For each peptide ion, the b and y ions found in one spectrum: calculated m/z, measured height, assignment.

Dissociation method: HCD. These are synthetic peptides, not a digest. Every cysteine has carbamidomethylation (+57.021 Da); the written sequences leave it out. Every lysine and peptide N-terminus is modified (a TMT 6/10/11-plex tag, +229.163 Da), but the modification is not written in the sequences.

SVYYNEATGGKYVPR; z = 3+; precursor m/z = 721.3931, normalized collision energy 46
175.119  440 y1 / 186.124  10 y3++ / 272.172  460 y2 / 317.202  1000 b1 / 371.240  100 y3 / 416.271  920 b2 / 474.795  10 y6++ / 503.306  20 y7++ / 534.303  70 y4 / 553.830  20 y8++ /
579.334  880 b3 / 589.348  20 y9++ / 710.891  10 y11++ / 742.397  280 b4 / 814.938  10 b11++ / 856.440  190 b5 / 873.954  10 y13++ / 948.583  20 y6 / 985.483  80 b6 / 1005.604  60 y7 /
1056.520  30 b7 / 1106.652  40 y8 / 1177.689  40 y9 / 1214.589  10 b9 / 1306.732  20 y10 / 1420.775  20 y11

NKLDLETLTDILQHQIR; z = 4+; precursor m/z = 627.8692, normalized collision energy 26
277.164  100 y4++ / 397.735  100 y6++ / 416.262  100 y3 / 454.277  300 y7++ / 465.295  200 b4++ / 553.320  300 y4 / 586.358  100 b6++ / 636.882  300 b7++ / 681.379  400 y5 / 693.424  200 b8++ /
741.091  100 b15+++ / 790.444  100 y13++ / 794.463  200 y6 / 801.461  1000 b10++ / 858.003  400 b11++ / 914.545  100 b12++

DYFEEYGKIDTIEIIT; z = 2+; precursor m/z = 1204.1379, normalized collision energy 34
233.150  10 y2 / 345.197  140 b1 / 508.260  70 b2 / 655.329  50 b3 / 745.882  150 b8++ / 784.371  70 b4 / 802.424  100 b9++ / 859.938  600 b10++ / 910.461  270 b11++ / 913.414  90 b5 /
967.003  230 b12++ / 1031.525  1000 b13++ / 1032.043  800 y15++ / 1076.477  40 b6 / 1088.067  340 b14++ / 1133.499  10 b7 / 1144.609  110 b15++ / 1490.757  10 b8 / 1718.868  10 b10

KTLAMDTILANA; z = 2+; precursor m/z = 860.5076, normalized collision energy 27
204.098  90 y2 / 275.135  40 y3 / 388.219  40 y4 / 559.836  270 b6++ / 587.428  20 b1 / 602.351  10 y6 / 610.360  510 b7++ / 666.902  900 b8++ / 723.444  1000 b9++ / 758.962  660 b10++ /
801.560  20 b3 / 815.984  220 b11++ / 872.597  20 b4 / 1003.637  20 b5 / 1118.664  30 b6 / 1219.712  50 b7 / 1332.796  70 b8 / 1445.880  30 b9 / 1516.917  20 b10

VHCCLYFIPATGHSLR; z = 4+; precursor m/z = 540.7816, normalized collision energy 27
175.119  30 y1 / 233.652  40 b2++ / 256.651  100 y4++ / 280.156  10 y8+++ / 285.161  70 y5++ / 288.203  10 y2 / 313.668  80 b3++ / 329.239  30 b1 / 335.685  150 y6++ / 371.204  40 y7++ /
375.235  90 y3 / 393.683  370 b4++ / 419.730  990 y8++ / 421.228  20 y11+++ / 450.225  490 b5++ / 466.298  320 b2 / 476.272  120 y9++ / 512.294  110 y4 / 531.757  1000 b6++ / 549.806  50 y10++ /
565.610  70 y14+++ / 569.315  200 y5 / 595.964  20 b13+++ / 605.291  790 b7++ / 626.328  40 b3 / 631.338  80 y11++ / 661.833  240 b8++ / 670.363  220 y6 / 687.880  30 y12++ / 741.400  130 y7 /
767.895  20 y13++ / 786.359  20 b4 / 838.453  510 y8 / 899.443  20 b5 / 951.537  20 y9 / 1209.575  20 b7 / 1322.659  20 b8